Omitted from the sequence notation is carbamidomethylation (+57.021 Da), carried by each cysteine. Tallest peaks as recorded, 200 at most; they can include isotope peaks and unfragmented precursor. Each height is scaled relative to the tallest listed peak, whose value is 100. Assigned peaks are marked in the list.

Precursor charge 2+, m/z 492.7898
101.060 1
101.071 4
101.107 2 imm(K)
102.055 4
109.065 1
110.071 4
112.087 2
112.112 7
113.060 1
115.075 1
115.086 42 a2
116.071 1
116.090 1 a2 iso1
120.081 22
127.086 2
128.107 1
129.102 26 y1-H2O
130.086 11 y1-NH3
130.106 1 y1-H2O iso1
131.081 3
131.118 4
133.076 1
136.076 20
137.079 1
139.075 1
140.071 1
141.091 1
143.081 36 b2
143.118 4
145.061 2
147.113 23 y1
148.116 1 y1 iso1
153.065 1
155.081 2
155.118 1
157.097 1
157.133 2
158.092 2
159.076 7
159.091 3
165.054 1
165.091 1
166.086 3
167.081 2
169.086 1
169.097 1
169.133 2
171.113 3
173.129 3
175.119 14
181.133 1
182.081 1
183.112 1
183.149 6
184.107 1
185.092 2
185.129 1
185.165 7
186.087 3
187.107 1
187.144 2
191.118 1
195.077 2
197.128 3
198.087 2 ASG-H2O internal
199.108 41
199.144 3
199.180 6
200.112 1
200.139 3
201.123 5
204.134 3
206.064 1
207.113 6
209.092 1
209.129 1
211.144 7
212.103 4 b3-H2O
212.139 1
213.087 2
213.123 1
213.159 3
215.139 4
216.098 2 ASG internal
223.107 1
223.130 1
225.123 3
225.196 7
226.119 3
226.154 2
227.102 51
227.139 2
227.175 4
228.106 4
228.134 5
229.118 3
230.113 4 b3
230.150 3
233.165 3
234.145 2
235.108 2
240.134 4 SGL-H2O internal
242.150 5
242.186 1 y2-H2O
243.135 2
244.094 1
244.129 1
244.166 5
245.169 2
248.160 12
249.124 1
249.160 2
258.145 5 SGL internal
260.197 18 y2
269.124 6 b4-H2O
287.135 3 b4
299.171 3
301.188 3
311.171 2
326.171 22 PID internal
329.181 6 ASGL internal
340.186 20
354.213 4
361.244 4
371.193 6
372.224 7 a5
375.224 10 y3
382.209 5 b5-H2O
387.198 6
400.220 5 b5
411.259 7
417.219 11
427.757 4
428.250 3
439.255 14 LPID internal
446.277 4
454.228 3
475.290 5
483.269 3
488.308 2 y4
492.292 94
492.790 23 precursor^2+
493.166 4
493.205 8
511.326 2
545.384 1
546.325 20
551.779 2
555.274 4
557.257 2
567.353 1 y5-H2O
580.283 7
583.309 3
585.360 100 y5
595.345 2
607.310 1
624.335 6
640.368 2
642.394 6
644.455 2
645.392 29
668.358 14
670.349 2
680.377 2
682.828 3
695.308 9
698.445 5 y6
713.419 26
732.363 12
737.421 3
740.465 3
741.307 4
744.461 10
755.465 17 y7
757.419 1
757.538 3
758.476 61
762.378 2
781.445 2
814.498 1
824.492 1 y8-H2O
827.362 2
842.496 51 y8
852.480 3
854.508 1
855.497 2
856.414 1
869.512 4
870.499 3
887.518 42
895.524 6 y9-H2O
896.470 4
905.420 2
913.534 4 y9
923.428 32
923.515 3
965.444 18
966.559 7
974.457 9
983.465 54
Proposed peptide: AASGLPIDLK
Match probability: 99%
Alternatives: -
Calculated monoisotopic mass: 983.5651 Da; Mass error: -0.1 ppm; Precursor neutral mass: 983.565 Da; Residues the ladder does not order: none

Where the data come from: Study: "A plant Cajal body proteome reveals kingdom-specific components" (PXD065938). The origin of the sample is Nicotiana benthamiana. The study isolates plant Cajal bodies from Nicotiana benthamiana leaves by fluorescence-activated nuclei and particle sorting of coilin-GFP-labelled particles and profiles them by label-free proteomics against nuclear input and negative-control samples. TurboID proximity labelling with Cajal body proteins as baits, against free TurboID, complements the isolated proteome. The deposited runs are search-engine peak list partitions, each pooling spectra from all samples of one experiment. Experimental condition: material: leaf nuclear fractions and isolated Cajal bodies; extract: fluorescence-activated sorted nuclei and particles, crosslink reversed; method: label-free, Orbitrap Exploris 480, top20 HCD; pooled peak list. Digestion of the proteins employed trypsin. Fragment m/z values are singly charged equivalents where a charge could be assigned, and as recorded otherwise.